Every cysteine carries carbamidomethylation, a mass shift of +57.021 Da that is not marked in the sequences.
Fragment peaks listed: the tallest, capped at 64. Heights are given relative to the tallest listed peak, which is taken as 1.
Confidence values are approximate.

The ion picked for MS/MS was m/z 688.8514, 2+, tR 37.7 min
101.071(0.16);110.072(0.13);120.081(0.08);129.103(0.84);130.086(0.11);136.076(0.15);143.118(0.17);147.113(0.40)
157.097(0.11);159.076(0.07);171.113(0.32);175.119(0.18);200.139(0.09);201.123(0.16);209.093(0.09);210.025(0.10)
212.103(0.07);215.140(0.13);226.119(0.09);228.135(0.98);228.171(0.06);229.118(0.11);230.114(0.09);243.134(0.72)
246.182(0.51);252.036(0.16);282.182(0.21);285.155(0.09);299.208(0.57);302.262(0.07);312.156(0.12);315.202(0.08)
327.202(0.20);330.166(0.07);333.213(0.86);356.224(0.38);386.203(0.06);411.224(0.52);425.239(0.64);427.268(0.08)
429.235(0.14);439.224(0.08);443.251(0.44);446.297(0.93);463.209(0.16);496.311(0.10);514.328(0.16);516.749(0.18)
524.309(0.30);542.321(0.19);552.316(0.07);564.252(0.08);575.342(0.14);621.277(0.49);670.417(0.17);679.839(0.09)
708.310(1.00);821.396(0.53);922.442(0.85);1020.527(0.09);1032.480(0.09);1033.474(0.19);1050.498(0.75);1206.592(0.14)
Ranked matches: {"VAGVQTLSGTGACR": "99%"}
Share of listed intensity explained: 43%
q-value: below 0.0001
Observed mass: 1375.688 Da
Order not fixed by the main ion series: V1-A2, G11-C13
Ions assigned: 708.31 y7+; 228.14 b3+; 922.44 y9+; 1050.50 y10+; 299.21 a4+; 821.40 y8+; 621.28 y6+; 171.11 b2+; 327.20 b4+; 1033.47 y10-NH3+; 516.75 y10-H2O++; 175.12 y1+; 143.12 a2+; 101.07 immonium Q; 463.21 y4+; 1206.59 y12+; 285.16 int. GVQ; 230.11 int. TGA; 1032.48 y10-H2O+; 679.84 precursor-H2O++; 200.14 a3+; 564.25 y5+; 212.10 int. TGA-H2O; 386.20 int. GVQT

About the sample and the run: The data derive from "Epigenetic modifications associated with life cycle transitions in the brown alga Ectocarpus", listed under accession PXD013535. Species: Ectocarpus siliculosus. Sample details: strain: Ec32; material: histones from isolated nuclei; extract: acid-extracted histones, SDS-PAGE gel band, protease digest. Proteins were proteolysed with trypsin. Fragmentation was carried out by HCD, with Q Exactive HF-X as the instrument.